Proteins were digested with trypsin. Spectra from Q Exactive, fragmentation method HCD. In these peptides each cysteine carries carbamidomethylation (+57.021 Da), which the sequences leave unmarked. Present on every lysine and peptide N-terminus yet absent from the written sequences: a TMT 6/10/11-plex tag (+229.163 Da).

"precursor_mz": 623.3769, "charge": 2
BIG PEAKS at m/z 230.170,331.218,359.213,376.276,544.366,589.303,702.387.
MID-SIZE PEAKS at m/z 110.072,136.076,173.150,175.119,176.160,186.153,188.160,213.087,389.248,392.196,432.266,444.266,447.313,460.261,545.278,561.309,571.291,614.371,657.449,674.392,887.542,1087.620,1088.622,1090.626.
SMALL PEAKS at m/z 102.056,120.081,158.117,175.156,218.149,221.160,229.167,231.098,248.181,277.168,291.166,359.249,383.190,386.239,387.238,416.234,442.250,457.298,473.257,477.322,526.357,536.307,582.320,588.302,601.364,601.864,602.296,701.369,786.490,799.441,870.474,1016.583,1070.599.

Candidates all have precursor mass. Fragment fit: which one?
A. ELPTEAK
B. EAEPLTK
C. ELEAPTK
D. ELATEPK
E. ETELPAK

Chosen: E (ETELPAK). Tally of matched b and y ions: 7 for A, 6 for B, 6 for C, 5 for D and 12 for E.

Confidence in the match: 99%
Matched peaks:
544.366: y3
230.170: whole tag
589.303: b3
376.276: y1
359.213: b1
702.387: b4
331.218: a1
657.449: y4
561.309: a3
460.261: b2
674.392: a4
447.313: y2
887.542: y6
432.266: a2
571.291: b3-H2O
213.087: int TE-H2O
614.371: precursor-H2O(2+)
870.474: b6
231.098: int TE
799.441: b5
102.056: imm(E)
442.250: b2-H2O
786.490: y5
359.249: y1-NH3
526.357: y3-H2O